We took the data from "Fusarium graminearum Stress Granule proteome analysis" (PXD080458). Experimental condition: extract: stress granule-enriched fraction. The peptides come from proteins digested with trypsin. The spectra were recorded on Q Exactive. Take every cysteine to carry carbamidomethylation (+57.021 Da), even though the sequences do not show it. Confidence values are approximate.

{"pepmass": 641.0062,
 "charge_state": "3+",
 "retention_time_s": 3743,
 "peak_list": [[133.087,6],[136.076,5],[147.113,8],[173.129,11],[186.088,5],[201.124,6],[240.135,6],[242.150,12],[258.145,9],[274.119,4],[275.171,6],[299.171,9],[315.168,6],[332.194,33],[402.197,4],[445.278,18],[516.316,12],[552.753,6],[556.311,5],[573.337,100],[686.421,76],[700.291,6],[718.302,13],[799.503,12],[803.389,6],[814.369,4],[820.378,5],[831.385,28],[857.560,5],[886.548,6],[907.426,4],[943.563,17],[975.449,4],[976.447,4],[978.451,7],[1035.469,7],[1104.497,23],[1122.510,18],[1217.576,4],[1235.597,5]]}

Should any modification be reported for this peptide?
No, none.

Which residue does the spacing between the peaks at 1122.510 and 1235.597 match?
gap=113.087; residue=leucine or isoleucine (L/I); residue mass=113.084

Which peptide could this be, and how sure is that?
AGSSGDKDLFGSILGALGQK
Posterior probability: 99%

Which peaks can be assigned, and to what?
{"147.113": "y_1", "275.171": "y_2", "332.194": "y_3", "445.278": "y_4", "516.316": "y_5", "573.337": "y_6", "686.421": "y_7", "799.503": "y_8", "943.563": "y_10", "718.302": "b_8", "831.385": "b_9", "978.451": "b_10", "1035.469": "b_11", "1122.510": "b_12", "1235.597": "b_13", "258.145": "y_2-17", "315.168": "y_3-17", "556.311": "y_6-17", "700.291": "b_8-18", "1104.497": "b_12-18", "552.753": "b_12-18^2", "1217.576": "b_13-18", "803.389": "a_9", "173.129": "int(SI-28)", "186.088": "int(GQ)", "201.124": "int(SI)", "242.150": "int(LGA)", "299.171": "int(LGQ)"}

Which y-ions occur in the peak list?
y1, y2, y3, y4, y5, y6, y7, y8 and y10.

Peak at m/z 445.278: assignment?
The ion y_4 gives the peak at m/z 445.278; it corresponds to the last 4 residues (LGQK), charge 1+.

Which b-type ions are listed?
b8, b9, b10, b11, b12 and b13.

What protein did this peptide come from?
DUF7721 domain-containing protein (FUG_LOCUS541916, A0A4U9F976, Gibberella zeae), residues 103 to 122.